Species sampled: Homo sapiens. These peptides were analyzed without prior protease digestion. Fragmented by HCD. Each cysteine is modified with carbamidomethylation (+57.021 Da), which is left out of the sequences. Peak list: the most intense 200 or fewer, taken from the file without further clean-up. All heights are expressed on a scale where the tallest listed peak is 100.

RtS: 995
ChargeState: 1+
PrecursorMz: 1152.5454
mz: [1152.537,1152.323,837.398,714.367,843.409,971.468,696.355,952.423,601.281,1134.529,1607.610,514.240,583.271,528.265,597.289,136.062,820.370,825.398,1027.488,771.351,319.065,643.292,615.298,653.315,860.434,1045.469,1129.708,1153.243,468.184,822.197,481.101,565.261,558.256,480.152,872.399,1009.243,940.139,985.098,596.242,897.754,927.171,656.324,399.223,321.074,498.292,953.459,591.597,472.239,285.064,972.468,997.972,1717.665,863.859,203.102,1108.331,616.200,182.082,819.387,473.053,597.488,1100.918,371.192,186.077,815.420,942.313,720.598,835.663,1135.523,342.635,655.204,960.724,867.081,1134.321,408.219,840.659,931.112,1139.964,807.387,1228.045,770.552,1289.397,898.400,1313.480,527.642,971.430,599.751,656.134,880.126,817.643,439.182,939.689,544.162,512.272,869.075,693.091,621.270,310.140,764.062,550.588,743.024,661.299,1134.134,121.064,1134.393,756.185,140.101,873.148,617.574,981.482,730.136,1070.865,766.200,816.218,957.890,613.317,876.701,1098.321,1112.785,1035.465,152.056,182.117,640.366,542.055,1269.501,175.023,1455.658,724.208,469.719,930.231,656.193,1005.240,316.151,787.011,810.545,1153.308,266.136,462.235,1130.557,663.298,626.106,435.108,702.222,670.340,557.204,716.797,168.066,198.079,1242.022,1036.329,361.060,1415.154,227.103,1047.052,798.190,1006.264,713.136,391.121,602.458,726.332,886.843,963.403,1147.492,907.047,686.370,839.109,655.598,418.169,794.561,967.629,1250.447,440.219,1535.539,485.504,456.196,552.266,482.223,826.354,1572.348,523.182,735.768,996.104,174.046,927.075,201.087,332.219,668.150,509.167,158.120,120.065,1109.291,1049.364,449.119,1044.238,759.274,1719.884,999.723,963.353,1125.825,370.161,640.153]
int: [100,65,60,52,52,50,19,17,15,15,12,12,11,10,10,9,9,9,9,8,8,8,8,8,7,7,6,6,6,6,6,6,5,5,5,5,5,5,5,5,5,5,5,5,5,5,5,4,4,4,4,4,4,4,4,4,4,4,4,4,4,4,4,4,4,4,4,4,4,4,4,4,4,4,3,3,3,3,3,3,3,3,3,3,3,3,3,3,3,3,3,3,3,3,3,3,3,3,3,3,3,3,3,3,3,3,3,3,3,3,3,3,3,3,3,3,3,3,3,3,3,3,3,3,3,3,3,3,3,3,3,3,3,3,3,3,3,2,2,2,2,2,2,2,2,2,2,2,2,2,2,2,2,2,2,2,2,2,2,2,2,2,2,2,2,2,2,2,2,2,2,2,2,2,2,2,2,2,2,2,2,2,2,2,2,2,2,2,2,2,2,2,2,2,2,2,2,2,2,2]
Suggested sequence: VTDPSTLEQY
Match confidence: 0.99
Could also be: none found
Elemental formula: C50H77N11O20; Intensity explained: 43%; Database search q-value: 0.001; Protein: Cation-independent mannose-6-phosphate receptor (IGF2R, P11717); Protein positions: 769-778; Protein's organism: Homo sapiens
Fragment ions: y1 182.08; y2 310.14; y3 439.18; y4 552.27; y5 653.32; y7 837.40; y8 952.42; b3 316.15; b6 601.28; b7 714.37; b8 843.41; b9 971.47; y7-H2O 819.39; y7-NH3 820.37; y9-H2O 1035.47; b5-H2O 482.22; b6-H2O 583.27; b7-H2O 696.36; b8-H2O 825.40; b9-H2O 953.46; a7 686.37; a8 815.42; precursor-H2O 1134.53; precursor 1152.54; internal LEQ 371.19; internal PSTL 399.22; internal TLEQ 472.24; internal PSTLE 528.27; internal PSTLEQ 656.32; b9 iso1 972.47; precursor-H2O iso1 1135.52